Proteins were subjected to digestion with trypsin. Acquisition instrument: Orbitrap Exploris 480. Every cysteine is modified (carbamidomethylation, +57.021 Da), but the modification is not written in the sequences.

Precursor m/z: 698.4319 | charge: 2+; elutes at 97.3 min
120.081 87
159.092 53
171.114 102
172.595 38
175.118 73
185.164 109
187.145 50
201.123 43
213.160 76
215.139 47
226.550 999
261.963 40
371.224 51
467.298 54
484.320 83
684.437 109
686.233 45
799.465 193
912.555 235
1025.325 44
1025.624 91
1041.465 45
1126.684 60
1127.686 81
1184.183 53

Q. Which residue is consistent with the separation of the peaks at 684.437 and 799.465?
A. A gap of 115.028 fits aspartate (D), residue mass 115.027.

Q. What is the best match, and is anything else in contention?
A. GLVTLLDISPVLR
How sure: 99%
Runners-up: none

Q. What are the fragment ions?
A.
171.114 → b2
175.118 → y1
371.224 → b4
467.298 → y4-17
484.320 → b5
684.437 → y6
799.465 → y7
912.555 → b9
1025.624 → y9
1126.684 → y10
1127.686 → y10 13C

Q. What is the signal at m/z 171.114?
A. mz=171.114; ion=b2; description=the first 2 residues (GL), charge 1+

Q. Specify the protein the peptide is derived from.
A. F-box domain-containing protein (FOMPIDRAFT_110689, S8FFH0, Fomitopsis schrenkii), residues 367 to 379.

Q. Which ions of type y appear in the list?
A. y1, y6, y7, y9 and y10.